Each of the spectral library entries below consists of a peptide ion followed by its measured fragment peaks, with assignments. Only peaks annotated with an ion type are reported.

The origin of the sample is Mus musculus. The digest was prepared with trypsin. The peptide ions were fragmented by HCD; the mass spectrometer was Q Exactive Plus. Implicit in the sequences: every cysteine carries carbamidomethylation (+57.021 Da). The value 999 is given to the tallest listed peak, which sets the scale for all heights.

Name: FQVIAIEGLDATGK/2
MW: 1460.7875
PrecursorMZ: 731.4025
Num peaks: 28
101.071 87 Q immonium
120.081 778 F immonium
129.102 198 y1-H2O
130.086 37 y1-NH3
147.112 109 y1
185.128 37 internal IA
200.139 29 internal QV-CO
204.134 58 y2
215.139 35 internal IE-CO
228.134 30 internal QV
243.133 57 internal IE
248.138 64 a2
259.108 169 b2-NH3
276.134 999 b2
305.181 96 y3
341.217 30 internal QVI
375.203 315 b3
376.217 141 y4
415.184 31 internal EGLD
491.250 127 y5
604.326 64 y6
661.351 226 y7
772.383 59 y8-H2O
790.395 215 y8
903.481 190 y9
974.515 345 y10
1087.601 272 y11
1186.669 240 y12
Confidence in the match: 99%

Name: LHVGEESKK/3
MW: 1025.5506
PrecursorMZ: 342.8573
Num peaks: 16
72.082 401 V immonium
74.061 113 y1 2+
84.045 285 E-H2O immonium
84.081 715 K-NH3 immonium
86.097 999 L/I immonium
102.056 295 E immonium
110.072 664 H immonium
129.103 852 y1-H2O
130.087 197 y1-NH3
147.113 276 y1
181.623 93 y3 2+
223.156 61 a2
237.137 83 y4-H2O 2+
251.151 204 b2
305.165 106 y8 3+
677.347 130 y6
Confidence in the match: 98%